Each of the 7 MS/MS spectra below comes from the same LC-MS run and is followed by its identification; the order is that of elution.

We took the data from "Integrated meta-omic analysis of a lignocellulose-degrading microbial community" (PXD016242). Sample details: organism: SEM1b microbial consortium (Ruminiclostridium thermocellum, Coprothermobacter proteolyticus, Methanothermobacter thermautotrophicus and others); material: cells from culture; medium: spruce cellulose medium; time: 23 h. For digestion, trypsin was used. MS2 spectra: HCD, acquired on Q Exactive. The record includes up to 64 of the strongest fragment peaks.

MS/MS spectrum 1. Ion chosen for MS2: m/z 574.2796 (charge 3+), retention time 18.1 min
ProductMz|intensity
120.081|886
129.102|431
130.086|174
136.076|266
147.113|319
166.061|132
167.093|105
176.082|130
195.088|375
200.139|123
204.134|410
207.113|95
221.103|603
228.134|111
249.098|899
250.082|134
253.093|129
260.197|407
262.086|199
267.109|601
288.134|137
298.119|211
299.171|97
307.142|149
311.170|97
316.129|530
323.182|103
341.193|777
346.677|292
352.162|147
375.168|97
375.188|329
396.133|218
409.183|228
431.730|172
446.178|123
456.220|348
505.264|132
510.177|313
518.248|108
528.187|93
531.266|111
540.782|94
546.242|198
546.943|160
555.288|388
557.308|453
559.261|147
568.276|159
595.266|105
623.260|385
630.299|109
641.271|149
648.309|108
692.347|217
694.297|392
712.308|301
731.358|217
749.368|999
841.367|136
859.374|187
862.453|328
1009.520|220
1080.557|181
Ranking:
  EHM[+15.9949]NLAFIGHVDHGK - 99%
Fragment annotation:
- 120.081: immonium F
- 129.102: y1-H2O
- 130.086: y1-NH3
- 147.113: y1
- 167.093: GH-CO internal
- 195.088: GH internal
- 200.139: NL-CO internal
- 204.134: y2
- 228.134: NL internal
- 249.098: b2-H2O
- 253.093: DH internal
- 262.086: M[+15.9949]N internal
- 267.109: b2
- 299.171: NLA internal
- 323.182: y3-H2O
- 341.193: y3
- 346.677: y6 2+
- 352.162: HVD internal
- 375.168: M[+15.9949]NL internal
- 375.188: y7 2+
- 396.133: b3-H2O
- 409.183: GHVD internal
- 431.730: y8 2+
- 456.220: y4
- 505.264: y9 2+
- 510.177: b4-H2O
- 528.187: b4
- 531.266: y14 3+
- 540.782: y10 2+
- 555.288: y5
- 568.276: p-H2O 3+
- 623.260: b5-H2O
- 641.271: b5
- 648.309: b6-CH4SO
- 692.347: y6
- 694.297: b6-H2O
- 712.308: b6
- 731.358: y7-H2O
- 749.368: y7
- 841.367: b7-H2O
- 859.374: b7
- 862.453: y8
- 1009.520: y9
- 1080.557: y10

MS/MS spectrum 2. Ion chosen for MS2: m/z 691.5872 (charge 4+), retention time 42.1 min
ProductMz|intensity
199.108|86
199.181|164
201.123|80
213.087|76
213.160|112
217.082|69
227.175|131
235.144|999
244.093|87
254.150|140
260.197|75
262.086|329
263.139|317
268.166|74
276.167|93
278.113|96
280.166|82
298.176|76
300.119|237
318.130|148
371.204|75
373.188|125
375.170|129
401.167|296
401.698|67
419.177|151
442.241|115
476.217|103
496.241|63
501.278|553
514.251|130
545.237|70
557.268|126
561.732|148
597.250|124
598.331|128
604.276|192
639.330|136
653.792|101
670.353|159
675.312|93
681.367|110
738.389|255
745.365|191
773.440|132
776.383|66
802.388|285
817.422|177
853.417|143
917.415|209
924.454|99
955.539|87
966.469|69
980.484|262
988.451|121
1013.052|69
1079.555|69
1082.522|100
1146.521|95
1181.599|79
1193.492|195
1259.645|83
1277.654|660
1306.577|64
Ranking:
  NM[+15.9949]ITGAAQM[+15.9949]DGAILVVAATDGVMPQTR - 90%
Fragment annotation:
- 262.086: b2
- 276.167: y2
- 375.170: b3
- 476.217: b4
- 501.278: y4
- 604.276: b6
- 675.312: b7
- 1193.492: b12
- 1306.577: b13

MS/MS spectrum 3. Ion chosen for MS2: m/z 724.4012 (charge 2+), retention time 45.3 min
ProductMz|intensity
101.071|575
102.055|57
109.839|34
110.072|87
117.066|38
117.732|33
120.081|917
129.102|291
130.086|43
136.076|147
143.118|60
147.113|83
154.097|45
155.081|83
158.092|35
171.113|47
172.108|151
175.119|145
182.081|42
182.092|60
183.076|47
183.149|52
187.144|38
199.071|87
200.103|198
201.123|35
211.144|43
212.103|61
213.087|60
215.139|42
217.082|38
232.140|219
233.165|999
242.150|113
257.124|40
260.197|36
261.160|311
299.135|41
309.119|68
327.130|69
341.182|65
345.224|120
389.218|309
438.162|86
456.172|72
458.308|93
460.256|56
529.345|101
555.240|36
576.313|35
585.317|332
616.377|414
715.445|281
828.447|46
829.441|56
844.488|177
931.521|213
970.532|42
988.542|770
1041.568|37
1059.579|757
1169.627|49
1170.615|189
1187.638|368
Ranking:
  FIQAGSEVSALLGR - 99%
Fragment annotation:
- 101.071: immonium Q
- 102.055: immonium E
- 120.081: immonium F
- 143.118: LG-CO internal
- 158.092: y1-NH3
- 171.113: LG internal
- 172.108: QA-CO internal
- 175.119: y1
- 199.071: SE-H2O internal
- 200.103: QA internal
- 217.082: SE internal
- 232.140: y2
- 233.165: a2
- 242.150: IQ internal
- 257.124: QAG internal
- 261.160: b2
- 345.224: y3
- 389.218: b3
- 458.308: y4
- 460.256: b4
- 529.345: y5
- 585.317: y12-H2O 2+
- 616.377: y6
- 715.445: y7
- 844.488: y8
- 931.521: y9
- 970.532: y10-H2O
- 988.542: y10
- 1041.568: y11-H2O
- 1059.579: y11
- 1169.627: y12-H2O
- 1170.615: y12-NH3
- 1187.638: y12

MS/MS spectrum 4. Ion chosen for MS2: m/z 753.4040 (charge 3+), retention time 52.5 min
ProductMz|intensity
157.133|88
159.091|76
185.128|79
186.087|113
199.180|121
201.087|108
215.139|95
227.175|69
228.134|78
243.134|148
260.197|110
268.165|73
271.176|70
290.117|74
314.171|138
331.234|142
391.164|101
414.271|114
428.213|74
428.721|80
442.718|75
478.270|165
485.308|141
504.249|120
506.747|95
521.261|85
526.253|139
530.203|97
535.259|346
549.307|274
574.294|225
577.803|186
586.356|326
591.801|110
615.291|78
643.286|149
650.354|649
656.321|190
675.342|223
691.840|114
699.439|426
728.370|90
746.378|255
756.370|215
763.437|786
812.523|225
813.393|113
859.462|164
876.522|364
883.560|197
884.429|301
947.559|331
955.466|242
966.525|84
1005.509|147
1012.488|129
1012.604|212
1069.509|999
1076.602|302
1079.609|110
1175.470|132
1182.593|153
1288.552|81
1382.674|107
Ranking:
  SM[+15.9949]TGHLLGAAGGIEAIITAM[+15.9949]ALK - 99%
Fragment annotation:
- 157.133: AI-CO internal
- 185.128: AI internal
- 186.087: AGG internal
- 199.180: LL-CO internal
- 201.087: EA internal
- 215.139: IT internal
- 227.175: LL internal
- 228.134: GGI internal
- 243.134: IE internal
- 260.197: y2
- 290.117: AM[+15.9949]A internal
- 314.171: IEA internal
- 331.234: y3
- 391.164: TAM[+15.9949]A internal
- 414.271: y4-CH4SO
- 442.718: b9 2+
- 478.270: y4
- 485.308: y5-CH4SO
- 506.747: b11 2+
- 526.253: b12-H2O 2+
- 530.203: b5
- 535.259: b12 2+
- 549.307: y5
- 586.356: y6-CH4SO
- 591.801: b13 2+
- 615.291: a6
- 643.286: b6
- 650.354: y6
- 656.321: b14 2+
- 691.840: b15 2+
- 699.439: y7-CH4SO
- 756.370: b7
- 763.437: y7
- 812.523: y8-CH4SO
- 813.393: b8
- 876.522: y8
- 883.560: y9-CH4SO
- 884.429: b9
- 947.559: y9
- 955.466: b10
- 1005.509: b12-CH4SO
- 1012.488: b11
- 1012.604: y10-CH4SO
- 1069.509: b12
- 1076.602: y10
- 1182.593: b13
- 1382.674: b15

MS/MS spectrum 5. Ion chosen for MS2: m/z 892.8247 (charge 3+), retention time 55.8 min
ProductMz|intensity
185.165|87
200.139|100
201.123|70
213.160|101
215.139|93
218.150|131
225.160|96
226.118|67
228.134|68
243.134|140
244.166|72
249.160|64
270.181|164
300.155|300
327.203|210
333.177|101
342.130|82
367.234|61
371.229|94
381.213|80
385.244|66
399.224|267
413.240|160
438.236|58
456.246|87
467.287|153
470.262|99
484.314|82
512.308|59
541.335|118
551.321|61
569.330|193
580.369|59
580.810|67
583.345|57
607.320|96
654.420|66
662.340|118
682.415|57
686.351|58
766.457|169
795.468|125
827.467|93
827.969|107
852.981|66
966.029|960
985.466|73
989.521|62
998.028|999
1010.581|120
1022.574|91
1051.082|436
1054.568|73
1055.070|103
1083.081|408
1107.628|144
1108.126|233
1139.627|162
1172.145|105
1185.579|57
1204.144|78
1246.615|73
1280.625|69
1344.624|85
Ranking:
  VGIELGIPEDIVM[+15.9949]RQPFPGPGLAVR - 90%
Fragment annotation:
- 270.181: b3
- 300.155: GIE internal
- 342.130: PED internal
- 371.229: a4
- 381.213: b4-H2O
- 399.224: b4
- 413.240: GIEL internal
- 484.314: a5
- 512.308: b5
- 541.335: a6
- 551.321: b6-H2O
- 569.330: b6
- 654.420: a7
- 682.415: b7
- 766.457: y8
- 795.468: y15-CH4SO 2+
- 827.467: y15 2+
- 827.969: y15 2+ isotope
- 966.029: y18-CH4SO 2+
- 989.521: y18-NH3 2+
- 998.028: y18 2+
- 1010.581: y10
- 1022.574: y19-CH4SO 2+
- 1051.082: y20-CH4SO 2+
- 1054.568: y19 2+
- 1055.070: y19 2+ isotope
- 1083.081: y20 2+
- 1107.628: y21-CH4SO 2+
- 1108.126: y21-CH4SO 2+ isotope
- 1139.627: y21 2+
- 1172.145: y22-CH4SO 2+
- 1204.144: y22 2+

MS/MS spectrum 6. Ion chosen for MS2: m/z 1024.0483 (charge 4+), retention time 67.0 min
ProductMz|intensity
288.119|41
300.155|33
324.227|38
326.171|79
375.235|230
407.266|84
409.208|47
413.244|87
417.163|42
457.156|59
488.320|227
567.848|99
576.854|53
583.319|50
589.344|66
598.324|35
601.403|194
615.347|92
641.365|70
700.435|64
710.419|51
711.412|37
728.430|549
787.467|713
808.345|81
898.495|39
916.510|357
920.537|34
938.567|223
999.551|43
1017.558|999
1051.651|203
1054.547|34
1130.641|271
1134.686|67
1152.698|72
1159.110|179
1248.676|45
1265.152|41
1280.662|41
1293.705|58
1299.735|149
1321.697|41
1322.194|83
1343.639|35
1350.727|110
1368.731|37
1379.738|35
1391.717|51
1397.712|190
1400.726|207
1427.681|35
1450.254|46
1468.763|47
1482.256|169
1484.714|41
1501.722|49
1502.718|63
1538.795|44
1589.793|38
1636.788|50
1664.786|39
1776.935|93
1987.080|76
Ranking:
  KGSITQIPILTM[+15.9949]PEDDKTHPIPDLTGYITEGQVILSR - 90%
Fragment annotation:
- 288.119: TEG internal
- 324.227: IPI internal
- 326.171: IPD internal
- 375.235: y3
- 413.244: b8 2+
- 457.156: PEDD internal
- 488.320: y4
- 567.848: b11-H2O 2+
- 576.854: b11 2+
- 598.324: b6-NH3
- 615.347: b6
- 641.365: b12-H2O 2+
- 700.435: a7
- 710.419: b7-H2O
- 728.430: b7
- 938.567: b9
- 1051.651: b10
- 1134.686: b11-H2O
- 1152.698: b11
- 1299.735: b12
- 1397.712: y25 2+

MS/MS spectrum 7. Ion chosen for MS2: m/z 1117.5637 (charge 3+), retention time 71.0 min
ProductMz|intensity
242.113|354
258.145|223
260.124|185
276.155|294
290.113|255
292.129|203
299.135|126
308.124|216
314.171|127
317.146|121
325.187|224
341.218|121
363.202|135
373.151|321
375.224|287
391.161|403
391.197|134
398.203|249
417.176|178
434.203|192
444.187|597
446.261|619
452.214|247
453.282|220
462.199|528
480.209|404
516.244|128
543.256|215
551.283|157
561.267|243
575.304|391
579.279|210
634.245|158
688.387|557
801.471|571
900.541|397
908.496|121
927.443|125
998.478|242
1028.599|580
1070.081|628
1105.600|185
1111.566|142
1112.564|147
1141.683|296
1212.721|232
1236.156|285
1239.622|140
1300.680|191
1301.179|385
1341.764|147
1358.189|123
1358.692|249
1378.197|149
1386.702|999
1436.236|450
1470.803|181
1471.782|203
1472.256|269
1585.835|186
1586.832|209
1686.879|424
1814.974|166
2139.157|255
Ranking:
  GYSTAVGDEGGFAPNLKTDEEAIQVILEAVEK - 99%
Fragment annotation:
- 242.113: STA-H2O internal
- 258.145: y2-H2O
- 260.124: STA internal
- 276.155: y2
- 290.113: b3-H2O
- 308.124: b3
- 314.171: EAI internal
- 325.187: PNL internal
- 341.218: IQV internal
- 375.224: y3
- 391.161: b4-H2O
- 446.261: y4
- 452.214: a5
- 453.282: PNLK internal
- 462.199: b5-H2O
- 480.209: b5
- 551.283: a6
- 561.267: b6-H2O
- 575.304: y5
- 579.279: b6
- 688.387: y6
- 801.471: y7
- 900.541: y8
- 1028.599: y9
- 1070.081: y19 2+
- 1105.600: y20 2+
- 1111.566: p-H2O 3+
- 1141.683: y10
- 1212.721: y11
- 1236.156: y23 2+
- 1300.680: y24 2+
- 1301.179: y24 2+ isotope
- 1341.764: y12
- 1358.189: y25 2+
- 1358.692: y25 2+ isotope
- 1378.197: y26-NH3 2+
- 1386.702: y26 2+
- 1436.236: y27 2+
- 1470.803: y13
- 1585.835: y14
- 1586.832: y14 isotope
- 1686.879: y15
- 1814.974: y16
- 2139.157: y19